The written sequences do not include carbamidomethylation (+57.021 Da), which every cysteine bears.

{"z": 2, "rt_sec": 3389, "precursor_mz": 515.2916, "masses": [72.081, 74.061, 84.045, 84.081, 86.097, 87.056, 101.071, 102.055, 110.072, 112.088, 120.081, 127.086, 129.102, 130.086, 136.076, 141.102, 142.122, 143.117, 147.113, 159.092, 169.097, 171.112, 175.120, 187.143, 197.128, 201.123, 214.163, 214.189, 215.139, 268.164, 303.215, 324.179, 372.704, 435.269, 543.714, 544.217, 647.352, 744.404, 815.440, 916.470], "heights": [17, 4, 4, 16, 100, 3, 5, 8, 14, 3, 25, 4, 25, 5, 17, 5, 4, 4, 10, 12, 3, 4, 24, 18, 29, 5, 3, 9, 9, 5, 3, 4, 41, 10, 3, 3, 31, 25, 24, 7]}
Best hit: ITAPPDFIR (almost certain)
Chemical formula: C48H76N12O13
Monoisotopic mass: 1028.5655 Da
Precursor mass error: +3.1 ppm
Explained intensity: 66%
Cleavages seen: 5 of 8
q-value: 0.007
Residues the ladder does not order: I1-T2, P5-D6, F7-I8
Explained peaks: {"74.06": "imm T", "86.10": "imm L/I", "112.09": "imm R-NH3", "120.08": "imm F", "141.10": "internal AP-CO", "169.10": "internal AP", "175.12": "y1", "187.14": "a2", "197.13": "b2-H2O", "215.14": "b2", "268.16": "b3-H2O", "324.18": "y5 2+", "372.70": "y6 2+", "435.27": "y3", "647.35": "y5", "744.40": "y6", "815.44": "y7"}

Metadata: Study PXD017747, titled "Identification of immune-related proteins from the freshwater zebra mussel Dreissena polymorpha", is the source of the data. Sample organism: Dreissena polymorpha. Digested with trypsin. The experiment used Q Exactive HF as its mass spectrometer.